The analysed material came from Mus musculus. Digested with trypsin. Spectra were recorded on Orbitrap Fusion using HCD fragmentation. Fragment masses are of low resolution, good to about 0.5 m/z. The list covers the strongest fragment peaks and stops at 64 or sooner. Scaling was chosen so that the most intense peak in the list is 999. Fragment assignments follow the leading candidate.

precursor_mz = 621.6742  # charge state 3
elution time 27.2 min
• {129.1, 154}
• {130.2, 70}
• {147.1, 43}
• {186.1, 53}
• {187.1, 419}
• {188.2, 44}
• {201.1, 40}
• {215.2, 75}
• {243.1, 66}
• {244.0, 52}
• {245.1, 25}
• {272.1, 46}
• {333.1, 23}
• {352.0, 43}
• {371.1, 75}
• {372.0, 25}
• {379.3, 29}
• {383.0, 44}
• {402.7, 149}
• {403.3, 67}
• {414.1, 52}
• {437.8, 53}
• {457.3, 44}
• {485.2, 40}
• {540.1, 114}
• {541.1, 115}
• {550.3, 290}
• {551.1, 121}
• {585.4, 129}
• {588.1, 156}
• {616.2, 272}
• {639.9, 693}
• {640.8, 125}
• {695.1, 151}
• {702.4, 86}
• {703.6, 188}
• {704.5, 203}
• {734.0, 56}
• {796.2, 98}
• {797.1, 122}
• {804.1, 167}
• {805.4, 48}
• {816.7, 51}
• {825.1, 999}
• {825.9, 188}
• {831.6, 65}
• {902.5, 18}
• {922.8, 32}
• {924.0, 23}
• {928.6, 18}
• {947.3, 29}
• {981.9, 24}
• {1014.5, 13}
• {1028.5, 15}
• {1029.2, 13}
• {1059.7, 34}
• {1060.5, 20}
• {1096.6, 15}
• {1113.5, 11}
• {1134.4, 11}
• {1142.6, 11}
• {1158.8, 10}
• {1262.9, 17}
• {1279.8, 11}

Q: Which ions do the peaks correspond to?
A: 187.1 is a_2, 272.1 is b_3, 333.1 is y_3, 402.7 is y_7 2+, 457.3 is b_5, 550.3 is y_15 3+, 585.4 is b_6, 588.1 is y_16 3+, 639.9 is y_11 2+, 695.1 is y_12-H2O 2+, 703.6 is y_6, 796.2 is y_14 2+, 825.1 is y_15 2+, 1059.7 is b_10, 1060.5 is b_10 iso1

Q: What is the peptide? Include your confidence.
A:
* TLGGKQPVYDTTIRTGR | 0.99

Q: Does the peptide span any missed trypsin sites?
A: The peptide has 2, after K5 and R14.